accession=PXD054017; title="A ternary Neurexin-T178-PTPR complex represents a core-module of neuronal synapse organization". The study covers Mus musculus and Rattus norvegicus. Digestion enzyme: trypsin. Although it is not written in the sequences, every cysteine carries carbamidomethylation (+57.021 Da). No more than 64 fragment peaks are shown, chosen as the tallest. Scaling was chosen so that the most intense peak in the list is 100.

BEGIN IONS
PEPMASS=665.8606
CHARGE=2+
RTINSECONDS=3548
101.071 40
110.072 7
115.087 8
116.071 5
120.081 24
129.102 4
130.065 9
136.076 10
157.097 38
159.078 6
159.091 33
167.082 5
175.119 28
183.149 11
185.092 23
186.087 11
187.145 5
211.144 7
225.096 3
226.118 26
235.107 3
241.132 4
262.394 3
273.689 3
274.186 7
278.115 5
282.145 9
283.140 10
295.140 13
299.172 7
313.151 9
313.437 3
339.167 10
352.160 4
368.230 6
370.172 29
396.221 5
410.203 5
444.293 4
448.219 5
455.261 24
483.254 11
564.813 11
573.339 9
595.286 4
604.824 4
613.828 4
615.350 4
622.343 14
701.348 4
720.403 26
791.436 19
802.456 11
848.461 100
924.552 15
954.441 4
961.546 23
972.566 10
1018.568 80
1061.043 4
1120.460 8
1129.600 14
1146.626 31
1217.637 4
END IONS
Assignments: y1 +R at 175.119, y2 +V at 274.186, y4 +AV at 444.293, y5 +T(+27.99) at 573.339, y6 +F at 720.403, y7 +A at 791.436, y7++ at 396.221, y8 +G at 848.461, y9 +L at 961.546, y10 +G at 1018.568, y11 +Q at 1146.626, y12++ +P at 622.343, b2 +SP at 185.092, b3 +Q at 313.151, b4 +G at 370.172, b5 +L at 483.254, y11-NH3 at 1129.600, y11-H2O++ at 564.813, y12-NH3++ at 613.828, b2-H2O at 167.082, b3-H2O at 295.140, b4-H2O at 352.160, a2 at 157.097, a5 at 455.261, QG internal at 186.087, PQ internal at 226.118, PQG internal at 283.140, QGL internal at 299.172, imm Q at 101.071, imm F at 120.081
Peptide candidates:
1. SPQGLGAFT(+27.99)AVVR (90%)
Modified residues: formylation on T9 | Calculated monoisotopic mass: 1329.7041 Da | Mass error: +1.9 ppm | Matched intensity: 73% | Bonds covered: 11 of 12 | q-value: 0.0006 | Order not shown by the fragments: A10-V11